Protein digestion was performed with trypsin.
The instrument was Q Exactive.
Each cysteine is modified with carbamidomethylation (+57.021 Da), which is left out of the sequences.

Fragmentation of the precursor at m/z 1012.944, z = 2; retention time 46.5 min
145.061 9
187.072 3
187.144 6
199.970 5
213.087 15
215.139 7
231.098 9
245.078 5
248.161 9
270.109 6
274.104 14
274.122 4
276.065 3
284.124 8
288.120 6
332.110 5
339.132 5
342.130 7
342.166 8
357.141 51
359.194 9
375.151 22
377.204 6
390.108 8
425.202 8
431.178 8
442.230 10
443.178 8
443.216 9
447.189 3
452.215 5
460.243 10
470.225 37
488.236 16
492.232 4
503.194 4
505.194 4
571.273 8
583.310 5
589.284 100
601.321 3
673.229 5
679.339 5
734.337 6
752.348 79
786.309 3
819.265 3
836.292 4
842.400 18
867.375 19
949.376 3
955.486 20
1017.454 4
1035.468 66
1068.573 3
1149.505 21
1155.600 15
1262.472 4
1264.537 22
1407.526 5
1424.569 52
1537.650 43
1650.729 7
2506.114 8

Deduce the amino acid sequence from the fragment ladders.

A precursor at m/z 1012.944 with charge 2+ means a neutral mass of 2023.873 Da.

With water plus a proton (19.018) as the starting point, the y ladder from the C-terminus reads:
y2 248.161: +229.143 = maybe K + T; order not shown
y3 377.204: +129.043 = E
y4 492.232: +115.028 = D
y5 589.284: +97.052 = P
y6 752.348: +163.064 = Y
y7 867.375: +115.027 = D
y9 1035.468: +168.093 = maybe A + P; order not shown
y10 1149.505: +114.037 = N
y11 1264.537: +115.032 = D
y12 1424.569: +160.032 = C(+57.02)
y13 1537.650: +113.081 = L/I
y14 1650.729: +113.079 = L/I
MH+ minus the last y ion: 374.15 = a gap, left open

b ions read from the N-terminal end; the starting point is a proton (1.007):
b2 145.061: +144.054 = maybe G + S; order not shown
b3 274.104: +129.043 = E
b4 375.151: +101.047 = T
b5 488.236: +113.085 = L/I
b6 601.321: +113.085 = L/I

These singly charged ions give only part of the sequence: <144.054>ETLLCDN<168.093>DYPDE<229.143>. Mass does not tell L from I, so L stands for either.

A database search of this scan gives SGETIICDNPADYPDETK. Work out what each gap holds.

144.054 Da is SG, whose residues add up to 144.053.
168.093 Da is PA, whose residues add up to 168.090.
229.143 Da is TK, whose residues add up to 229.143.
The peptide's calculated mass is 2023.868 Da.

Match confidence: firm
Marked peaks:
y5 589.284
y6 752.348
y9 1035.468
y12 1424.569
b4-H2O 357.141
y13 1537.650
b5-H2O 470.225
b4 375.151
y11 1264.537
y10 1149.505
y7 867.375
b5 488.236
internal PD 213.087
b3 274.104
a5 460.243
y3-H2O 359.194
y2 248.161
internal ET 231.098
b2 145.061
y5-H2O 571.273
internal CDN 390.108
internal PAD 284.124
internal PDET 443.178
internal PDE 342.130
internal TI 215.139
y14 1650.729
internal TI-CO 187.144
y3 377.204
y6-H2O 734.337
internal GET-H2O 270.109
internal GET 288.120
internal DE 245.078
b6-H2O 583.310
internal IC 274.122
y4 492.232
internal YPDE 505.194
internal ICDN 503.194
y9-H2O 1017.454
b6 601.321
internal PADY 447.189
internal CD 276.065
internal GE 187.072